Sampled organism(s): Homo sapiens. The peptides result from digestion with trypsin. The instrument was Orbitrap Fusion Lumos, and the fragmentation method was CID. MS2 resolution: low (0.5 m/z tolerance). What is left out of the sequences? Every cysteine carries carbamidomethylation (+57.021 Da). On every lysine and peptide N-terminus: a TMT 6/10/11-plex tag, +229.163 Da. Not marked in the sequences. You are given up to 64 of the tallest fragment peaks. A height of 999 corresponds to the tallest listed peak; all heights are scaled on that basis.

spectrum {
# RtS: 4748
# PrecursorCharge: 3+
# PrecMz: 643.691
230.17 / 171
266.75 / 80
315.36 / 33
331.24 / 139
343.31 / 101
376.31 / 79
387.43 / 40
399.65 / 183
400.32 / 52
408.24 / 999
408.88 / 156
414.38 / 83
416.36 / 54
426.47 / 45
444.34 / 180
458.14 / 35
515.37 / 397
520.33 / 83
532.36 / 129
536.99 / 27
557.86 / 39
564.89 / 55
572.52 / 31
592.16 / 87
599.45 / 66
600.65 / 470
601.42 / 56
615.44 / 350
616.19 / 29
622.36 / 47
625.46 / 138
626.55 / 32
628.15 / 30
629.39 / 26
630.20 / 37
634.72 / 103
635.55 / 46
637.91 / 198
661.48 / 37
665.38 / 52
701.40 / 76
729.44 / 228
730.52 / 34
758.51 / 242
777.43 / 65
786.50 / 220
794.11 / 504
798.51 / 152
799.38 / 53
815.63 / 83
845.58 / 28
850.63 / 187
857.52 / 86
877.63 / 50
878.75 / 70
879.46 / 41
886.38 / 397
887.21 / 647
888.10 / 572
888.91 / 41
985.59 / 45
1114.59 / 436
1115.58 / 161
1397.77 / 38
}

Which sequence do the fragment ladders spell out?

With a charge of 3+, the precursor at m/z 643.691 amounts to 1928.051 Da as a neutral molecule.

Here is the y series, read from the C-terminus and starting from water plus a proton (19.018):
y1 376.31: +357.29 = K(+229.16)
y2 532.36: +156.05 = R
y3 661.48: +129.12 = E
y5 815.63: +154.15 = perhaps G + P (order unknown)
Between the last y ion and the whole peptide (MH+): 1113.43 = residues left unassigned

b ladder as read from the N-terminus, with a proton (1.007) as the base:
b1 343.31: +342.30 = L/I with the terminal +229.16
b2 414.38: +71.07 = A
b4 729.44: +315.06 = perhaps E + W (order unknown)
b5 857.52: +128.08 = Q
b6 985.59: +128.07 = Q
b7 1114.59: +129.00 = E
b 1397.77: +283.18 = perhaps P + W (order unknown)
Mass difference, last b ion to MH+ minus H2O: 513.28 = perhaps K(+229.16) + R (order unknown)

What the steps support is LA[315.06]QQE[154.15]ERK; they leave the rest open. Leu and Ile weigh the same, so both are written L.

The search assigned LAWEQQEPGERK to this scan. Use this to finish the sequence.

315.06: WE, 315.122 by calculation
154.15: PG, 154.074 by calculation
Whole peptide: calculated 1928.052 Da, measured 1928.051.

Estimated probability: 99%
Ions assigned:
ion	m/z
y2²⁺	266.75
a1	315.36
y3²⁺	331.24
b1	343.31
y1	376.31
y5²⁺	408.24
b2	414.38
y9³⁺	444.34
y2-NH3	515.37
y2	532.36
y7²⁺	536.99
b7²⁺	557.86
a3	572.52
y8²⁺	600.65
b9²⁺	634.72
prec-H2O³⁺	637.91
y3	661.48
y9²⁺	665.38
b4	729.44
b4 M+1	730.52
y10²⁺	758.51
b11²⁺	777.43
y11²⁺	794.11
y5-NH3	798.51
y5-NH3 M+1	799.38
y5	815.63
b5	857.52
b6	985.59
b7	1114.59
b7 M+1	1115.58
b10	1397.77